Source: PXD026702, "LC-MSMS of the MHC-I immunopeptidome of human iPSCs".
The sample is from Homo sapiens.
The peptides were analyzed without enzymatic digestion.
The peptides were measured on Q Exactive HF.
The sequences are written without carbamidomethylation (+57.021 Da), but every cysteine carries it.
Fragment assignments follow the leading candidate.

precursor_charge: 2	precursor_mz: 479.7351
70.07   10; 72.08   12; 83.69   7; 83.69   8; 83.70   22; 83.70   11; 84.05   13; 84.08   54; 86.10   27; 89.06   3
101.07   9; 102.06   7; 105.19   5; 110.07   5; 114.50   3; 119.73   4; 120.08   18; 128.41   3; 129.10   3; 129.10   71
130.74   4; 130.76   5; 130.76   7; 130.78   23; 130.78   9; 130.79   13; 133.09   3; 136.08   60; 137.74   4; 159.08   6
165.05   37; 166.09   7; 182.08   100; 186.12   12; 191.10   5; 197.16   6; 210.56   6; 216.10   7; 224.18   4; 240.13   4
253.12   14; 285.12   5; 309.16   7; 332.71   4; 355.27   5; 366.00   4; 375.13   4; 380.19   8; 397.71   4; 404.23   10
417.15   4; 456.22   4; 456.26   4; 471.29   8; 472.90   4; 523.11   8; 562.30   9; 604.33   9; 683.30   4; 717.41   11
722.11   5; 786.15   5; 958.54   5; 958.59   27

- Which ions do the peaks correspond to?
  182.08	y1
253.12	y2
186.12	b2
404.23	b4
240.13	b3-NH3
380.19	b8-H2O++
84.05	imm Q-NH3
84.08	imm K-NH3
101.07	imm Q
120.08	imm F
136.08	imm Y

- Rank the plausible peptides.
  GKAFSQSAY
Certainty: 98%